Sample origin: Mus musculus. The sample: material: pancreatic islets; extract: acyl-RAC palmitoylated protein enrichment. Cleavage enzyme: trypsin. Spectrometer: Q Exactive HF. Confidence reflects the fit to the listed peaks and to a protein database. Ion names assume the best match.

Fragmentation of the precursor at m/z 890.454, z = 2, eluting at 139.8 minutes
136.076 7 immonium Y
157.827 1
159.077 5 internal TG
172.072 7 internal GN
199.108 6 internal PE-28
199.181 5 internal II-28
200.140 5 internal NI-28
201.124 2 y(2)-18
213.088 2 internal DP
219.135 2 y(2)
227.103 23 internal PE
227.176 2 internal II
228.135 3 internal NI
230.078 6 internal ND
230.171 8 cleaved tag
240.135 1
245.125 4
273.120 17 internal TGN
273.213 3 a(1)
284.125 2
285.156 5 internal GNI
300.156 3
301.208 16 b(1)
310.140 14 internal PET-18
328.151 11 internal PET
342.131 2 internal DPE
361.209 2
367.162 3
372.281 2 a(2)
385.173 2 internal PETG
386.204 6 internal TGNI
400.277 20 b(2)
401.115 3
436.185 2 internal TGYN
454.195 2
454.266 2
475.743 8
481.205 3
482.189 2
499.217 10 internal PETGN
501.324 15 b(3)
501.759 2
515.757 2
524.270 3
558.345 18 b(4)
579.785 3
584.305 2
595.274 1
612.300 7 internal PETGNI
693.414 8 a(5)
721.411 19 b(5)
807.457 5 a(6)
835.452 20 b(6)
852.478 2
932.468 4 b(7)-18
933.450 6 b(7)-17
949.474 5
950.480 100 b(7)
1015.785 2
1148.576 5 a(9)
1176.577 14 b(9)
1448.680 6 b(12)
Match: [TMT6plex]-AVTGYNDPETGNIIS
Probability correct: 99%
Modified residues: a TMT 6/10/11-plex tag on the N-terminus
Molecular formula: C74[13C]4H123N18[15N]O28
Matched intensity: 88%
Taxon: Mus musculus
Termini: one end was not made by the enzyme
Order taken from the database: P8-E9, T10-N12, I14-S15